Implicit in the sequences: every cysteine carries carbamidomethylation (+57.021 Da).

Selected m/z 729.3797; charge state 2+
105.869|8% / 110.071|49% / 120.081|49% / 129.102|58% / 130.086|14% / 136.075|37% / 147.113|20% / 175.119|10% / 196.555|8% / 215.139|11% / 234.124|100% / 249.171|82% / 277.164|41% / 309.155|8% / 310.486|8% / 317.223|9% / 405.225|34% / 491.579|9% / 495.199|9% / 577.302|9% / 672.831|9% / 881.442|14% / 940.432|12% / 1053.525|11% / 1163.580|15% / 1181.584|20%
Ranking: {"[Delta:H(2)C(2)]-IHQIEYAMEAVK": "35%"}
Observed mass: 1456.745 Da
Assignments:
ion	m/z
immonium H	110.071
y1-H2O	129.102
y1-NH3	130.086
immonium Y	136.075
y1	147.113
a2	249.171
b2	277.164
y3	317.223
b3	405.225
y5	577.302
b7	881.442
y8	940.432
y9	1053.525
y10-H2O	1163.580
y10	1181.584

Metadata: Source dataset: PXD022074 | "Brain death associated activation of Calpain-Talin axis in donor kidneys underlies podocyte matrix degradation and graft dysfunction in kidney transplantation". Taxon: Homo sapiens. Conditions of this sample: run type: fraction series; material: kidney cortex biopsy, pooled; fraction: gel slice 17. The peptides come from proteins digested with trypsin. MS used: Q Exactive HF.